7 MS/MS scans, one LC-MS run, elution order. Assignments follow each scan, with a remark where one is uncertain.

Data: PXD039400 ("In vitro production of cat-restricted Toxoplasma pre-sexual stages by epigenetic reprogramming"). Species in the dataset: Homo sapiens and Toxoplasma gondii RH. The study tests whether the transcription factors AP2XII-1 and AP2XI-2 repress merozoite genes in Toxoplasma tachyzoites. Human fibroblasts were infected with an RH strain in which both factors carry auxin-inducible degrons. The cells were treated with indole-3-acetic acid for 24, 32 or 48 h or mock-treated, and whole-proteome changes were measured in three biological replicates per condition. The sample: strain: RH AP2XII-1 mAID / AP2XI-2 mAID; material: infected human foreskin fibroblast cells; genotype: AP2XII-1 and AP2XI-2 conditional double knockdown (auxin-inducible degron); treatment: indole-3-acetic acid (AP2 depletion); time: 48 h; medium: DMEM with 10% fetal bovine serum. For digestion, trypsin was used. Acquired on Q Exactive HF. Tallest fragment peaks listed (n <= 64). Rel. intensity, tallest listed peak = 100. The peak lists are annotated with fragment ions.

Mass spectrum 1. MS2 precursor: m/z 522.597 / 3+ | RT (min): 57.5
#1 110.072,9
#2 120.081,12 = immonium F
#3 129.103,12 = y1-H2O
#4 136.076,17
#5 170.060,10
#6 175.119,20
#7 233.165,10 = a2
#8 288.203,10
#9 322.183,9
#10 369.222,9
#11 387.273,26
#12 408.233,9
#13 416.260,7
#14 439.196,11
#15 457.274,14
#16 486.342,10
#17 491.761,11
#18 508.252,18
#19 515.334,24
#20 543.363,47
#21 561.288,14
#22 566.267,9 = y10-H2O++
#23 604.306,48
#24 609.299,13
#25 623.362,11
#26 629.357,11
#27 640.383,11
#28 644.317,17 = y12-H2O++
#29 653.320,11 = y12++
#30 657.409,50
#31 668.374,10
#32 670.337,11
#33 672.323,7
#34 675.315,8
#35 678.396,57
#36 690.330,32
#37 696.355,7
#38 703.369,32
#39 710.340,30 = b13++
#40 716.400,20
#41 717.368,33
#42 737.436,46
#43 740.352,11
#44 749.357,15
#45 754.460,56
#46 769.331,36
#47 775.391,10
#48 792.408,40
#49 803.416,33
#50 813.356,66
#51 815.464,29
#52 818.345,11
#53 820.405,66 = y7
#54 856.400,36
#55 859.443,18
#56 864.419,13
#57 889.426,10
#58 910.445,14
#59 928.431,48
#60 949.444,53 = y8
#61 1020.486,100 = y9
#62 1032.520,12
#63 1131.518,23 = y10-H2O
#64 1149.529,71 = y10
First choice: IFGVEAEGEEKTEK
Match probability: 90%
Other candidates: -
Further peaks fit a co-eluting peptide: INM(ox)HSVDPNGVVLR, charge 3, m/z 522.94; its peaks: y1 = 175.119, y2 = 288.203, y3 = 387.273, y4 = 486.342, y5 = 543.363, y6 = 657.409, y7 = 754.460, b7 = 813.356

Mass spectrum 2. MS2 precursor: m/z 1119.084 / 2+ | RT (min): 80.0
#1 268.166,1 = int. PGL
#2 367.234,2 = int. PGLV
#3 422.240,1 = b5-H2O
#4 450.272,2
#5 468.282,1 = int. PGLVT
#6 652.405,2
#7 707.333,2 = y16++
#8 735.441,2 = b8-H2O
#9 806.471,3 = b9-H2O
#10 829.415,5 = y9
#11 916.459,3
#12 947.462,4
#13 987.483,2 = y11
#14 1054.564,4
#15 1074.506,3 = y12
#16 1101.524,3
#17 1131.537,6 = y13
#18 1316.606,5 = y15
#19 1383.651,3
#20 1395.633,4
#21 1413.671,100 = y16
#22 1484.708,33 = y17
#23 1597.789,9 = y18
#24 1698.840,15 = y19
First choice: TAPGLVTLAPGQGSASPGAASSSPR
Match probability: 90%
Other candidates: -

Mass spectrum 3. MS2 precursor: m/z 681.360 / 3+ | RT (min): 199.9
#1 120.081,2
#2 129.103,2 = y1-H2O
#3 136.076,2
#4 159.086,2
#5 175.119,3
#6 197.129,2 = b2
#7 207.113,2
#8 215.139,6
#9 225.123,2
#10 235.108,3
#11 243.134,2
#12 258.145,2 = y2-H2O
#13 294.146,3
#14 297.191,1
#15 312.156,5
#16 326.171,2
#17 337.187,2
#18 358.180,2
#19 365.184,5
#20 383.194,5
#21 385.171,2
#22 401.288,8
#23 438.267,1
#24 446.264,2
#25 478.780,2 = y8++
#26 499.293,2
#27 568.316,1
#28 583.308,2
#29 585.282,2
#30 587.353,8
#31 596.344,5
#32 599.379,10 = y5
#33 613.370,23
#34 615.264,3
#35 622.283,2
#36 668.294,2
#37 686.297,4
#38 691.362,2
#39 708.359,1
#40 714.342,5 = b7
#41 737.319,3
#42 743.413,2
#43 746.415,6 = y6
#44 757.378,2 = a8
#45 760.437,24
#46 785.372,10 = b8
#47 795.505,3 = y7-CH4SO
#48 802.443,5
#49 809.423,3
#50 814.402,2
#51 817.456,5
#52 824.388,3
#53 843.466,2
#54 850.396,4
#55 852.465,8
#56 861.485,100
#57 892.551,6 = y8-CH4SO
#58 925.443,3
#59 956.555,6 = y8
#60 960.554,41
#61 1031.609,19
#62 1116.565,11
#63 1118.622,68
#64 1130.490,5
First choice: VPATDTEALTSPLM(ox)PLLEK
Match probability: 90%
Other candidates: -

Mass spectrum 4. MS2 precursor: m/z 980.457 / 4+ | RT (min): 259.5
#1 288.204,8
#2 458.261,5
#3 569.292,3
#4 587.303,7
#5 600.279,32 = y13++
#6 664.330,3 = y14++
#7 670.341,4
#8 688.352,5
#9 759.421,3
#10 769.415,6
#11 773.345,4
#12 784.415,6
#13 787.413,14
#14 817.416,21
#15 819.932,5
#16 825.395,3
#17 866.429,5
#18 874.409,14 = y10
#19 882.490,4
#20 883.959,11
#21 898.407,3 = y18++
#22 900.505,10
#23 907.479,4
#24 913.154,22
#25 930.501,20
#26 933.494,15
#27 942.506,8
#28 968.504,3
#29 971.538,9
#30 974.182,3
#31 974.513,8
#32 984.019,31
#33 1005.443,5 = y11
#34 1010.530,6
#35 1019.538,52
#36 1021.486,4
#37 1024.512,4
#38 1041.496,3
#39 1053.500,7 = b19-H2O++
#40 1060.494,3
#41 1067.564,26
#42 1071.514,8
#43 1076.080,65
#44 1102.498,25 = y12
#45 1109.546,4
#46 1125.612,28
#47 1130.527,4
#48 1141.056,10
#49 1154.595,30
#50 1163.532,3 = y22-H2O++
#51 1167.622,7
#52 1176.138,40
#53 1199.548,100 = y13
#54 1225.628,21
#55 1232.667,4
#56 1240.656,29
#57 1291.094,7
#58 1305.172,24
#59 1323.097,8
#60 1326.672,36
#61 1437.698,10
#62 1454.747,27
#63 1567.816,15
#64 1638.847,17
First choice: TSTGAIFNNAAQVWNHTFYFSSM(ox)KPPMSGGGGEPTGR
Match probability: 60%
Other candidates: -
Further peaks fit a co-eluting peptide: LSKEETVLATVQALQTASHLSQQADLR, charge 3, m/z 979.86; its peaks: y2 = 288.204, b4 = 458.261, b5 = 587.303, b6 = 688.352, y7 = 817.416, b8 = 900.505, y8 = 930.501, b9 = 971.538, y9 = 1067.564, y10 = 1154.595, y11 = 1225.628, y12 = 1326.672, y13 = 1454.747, y14 = 1567.816

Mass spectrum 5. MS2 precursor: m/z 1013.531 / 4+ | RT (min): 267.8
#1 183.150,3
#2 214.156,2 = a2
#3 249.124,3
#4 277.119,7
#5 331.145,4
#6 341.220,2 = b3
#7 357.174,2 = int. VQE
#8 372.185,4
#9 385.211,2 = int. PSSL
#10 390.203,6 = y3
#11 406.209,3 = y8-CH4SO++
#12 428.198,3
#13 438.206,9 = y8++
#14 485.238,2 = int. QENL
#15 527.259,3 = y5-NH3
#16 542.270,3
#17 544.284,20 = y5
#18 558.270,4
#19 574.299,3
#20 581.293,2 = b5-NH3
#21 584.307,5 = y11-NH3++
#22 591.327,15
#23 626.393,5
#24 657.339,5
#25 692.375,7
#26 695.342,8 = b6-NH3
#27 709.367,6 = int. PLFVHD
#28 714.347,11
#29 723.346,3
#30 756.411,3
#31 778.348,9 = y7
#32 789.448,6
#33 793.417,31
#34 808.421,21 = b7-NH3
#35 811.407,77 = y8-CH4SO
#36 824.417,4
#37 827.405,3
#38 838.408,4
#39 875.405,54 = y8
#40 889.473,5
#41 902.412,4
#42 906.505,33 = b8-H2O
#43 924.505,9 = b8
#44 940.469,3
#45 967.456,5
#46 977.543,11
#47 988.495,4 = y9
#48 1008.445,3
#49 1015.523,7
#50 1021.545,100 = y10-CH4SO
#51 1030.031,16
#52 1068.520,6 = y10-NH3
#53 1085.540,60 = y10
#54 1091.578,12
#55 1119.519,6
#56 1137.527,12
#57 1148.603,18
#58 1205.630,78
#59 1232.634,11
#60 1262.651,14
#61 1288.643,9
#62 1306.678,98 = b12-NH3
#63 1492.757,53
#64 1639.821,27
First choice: QLVQENLVKPSSLIYPLFVHDEETSVPIPSM(ox)PGQSR
Match probability: 60%
Other candidates: -

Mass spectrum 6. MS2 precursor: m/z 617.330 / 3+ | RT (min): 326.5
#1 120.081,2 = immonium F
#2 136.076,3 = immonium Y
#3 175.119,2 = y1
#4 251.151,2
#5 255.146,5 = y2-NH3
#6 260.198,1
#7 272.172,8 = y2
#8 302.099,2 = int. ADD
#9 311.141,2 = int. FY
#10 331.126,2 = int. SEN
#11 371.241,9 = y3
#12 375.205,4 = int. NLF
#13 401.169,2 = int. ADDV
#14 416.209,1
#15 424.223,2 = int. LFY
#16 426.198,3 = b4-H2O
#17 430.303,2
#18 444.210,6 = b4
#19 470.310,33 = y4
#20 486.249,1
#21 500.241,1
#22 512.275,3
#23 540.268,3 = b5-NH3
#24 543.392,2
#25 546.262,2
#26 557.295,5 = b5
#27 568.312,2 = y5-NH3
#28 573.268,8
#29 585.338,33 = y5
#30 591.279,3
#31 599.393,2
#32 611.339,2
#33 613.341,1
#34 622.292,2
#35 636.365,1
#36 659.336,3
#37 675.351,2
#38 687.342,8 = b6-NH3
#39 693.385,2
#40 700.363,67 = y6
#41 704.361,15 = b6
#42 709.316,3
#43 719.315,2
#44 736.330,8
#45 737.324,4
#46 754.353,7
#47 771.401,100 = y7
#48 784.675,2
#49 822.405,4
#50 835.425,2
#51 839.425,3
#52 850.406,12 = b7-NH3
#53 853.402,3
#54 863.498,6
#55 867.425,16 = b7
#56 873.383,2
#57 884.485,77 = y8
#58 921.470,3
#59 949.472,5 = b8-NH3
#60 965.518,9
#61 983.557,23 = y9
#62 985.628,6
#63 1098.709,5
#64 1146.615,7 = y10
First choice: LSENLFYVLADDVVPR
Match probability: 99%
Other candidates: -

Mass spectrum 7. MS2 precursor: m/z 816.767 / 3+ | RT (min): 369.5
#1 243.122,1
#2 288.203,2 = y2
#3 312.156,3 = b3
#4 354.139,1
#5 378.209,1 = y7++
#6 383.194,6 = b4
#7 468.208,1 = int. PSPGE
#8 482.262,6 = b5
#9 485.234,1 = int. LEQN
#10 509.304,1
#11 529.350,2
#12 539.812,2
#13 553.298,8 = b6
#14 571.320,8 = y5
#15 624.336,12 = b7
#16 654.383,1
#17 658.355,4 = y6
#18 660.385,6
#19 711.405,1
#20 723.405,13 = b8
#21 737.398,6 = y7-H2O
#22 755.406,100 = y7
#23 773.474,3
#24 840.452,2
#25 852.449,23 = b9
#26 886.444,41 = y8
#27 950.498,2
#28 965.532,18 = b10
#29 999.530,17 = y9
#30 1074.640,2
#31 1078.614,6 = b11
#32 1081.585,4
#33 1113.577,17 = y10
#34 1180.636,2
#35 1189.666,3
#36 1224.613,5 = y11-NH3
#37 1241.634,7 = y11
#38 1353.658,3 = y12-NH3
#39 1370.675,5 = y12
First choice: DPVAVAAVELLEQNLMPSPGELR
Match probability: 99%
Other candidates: -